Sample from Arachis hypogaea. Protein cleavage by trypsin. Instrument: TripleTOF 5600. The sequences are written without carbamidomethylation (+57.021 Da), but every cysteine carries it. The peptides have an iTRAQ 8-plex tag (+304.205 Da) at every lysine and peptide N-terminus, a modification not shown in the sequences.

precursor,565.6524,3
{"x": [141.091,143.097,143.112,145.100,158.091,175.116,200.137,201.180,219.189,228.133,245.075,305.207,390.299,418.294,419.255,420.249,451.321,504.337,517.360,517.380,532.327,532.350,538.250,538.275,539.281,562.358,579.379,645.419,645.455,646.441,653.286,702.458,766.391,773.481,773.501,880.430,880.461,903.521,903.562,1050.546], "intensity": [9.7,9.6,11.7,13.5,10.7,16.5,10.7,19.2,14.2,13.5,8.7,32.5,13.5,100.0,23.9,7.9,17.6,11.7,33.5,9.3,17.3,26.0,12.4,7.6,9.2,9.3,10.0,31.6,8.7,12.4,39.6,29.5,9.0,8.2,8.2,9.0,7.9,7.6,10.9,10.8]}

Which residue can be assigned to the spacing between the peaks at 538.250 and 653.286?
Peak-to-peak difference 115.036; matches aspartate (D), residue mass 115.027.

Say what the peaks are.
175.116 y1+ +R | 538.250 y4+ +EFS | 653.286 y5+ +D | 418.294 b1+ +I | 517.360 b2+ +V | 645.419 b3+ +Q | 158.091 y1-NH3+ | 390.299 a1+ | 200.137 internal VQ-CO | 228.133 internal VQ | 245.075 internal DE

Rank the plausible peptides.
#1 IVQGLNIDEFSR, 99%

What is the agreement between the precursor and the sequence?
Calc. m/z 565.6508, error +2.8 ppm.

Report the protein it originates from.
Malate dehydrogenase (Ahy_A09g043413, A0A445BI73), residues 299 to 310.

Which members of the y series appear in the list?
y1, y4 and y5.

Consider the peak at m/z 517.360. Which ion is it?
Ion b2+ is the peak at m/z 517.360: the first 2 residues (IV), charge 1+.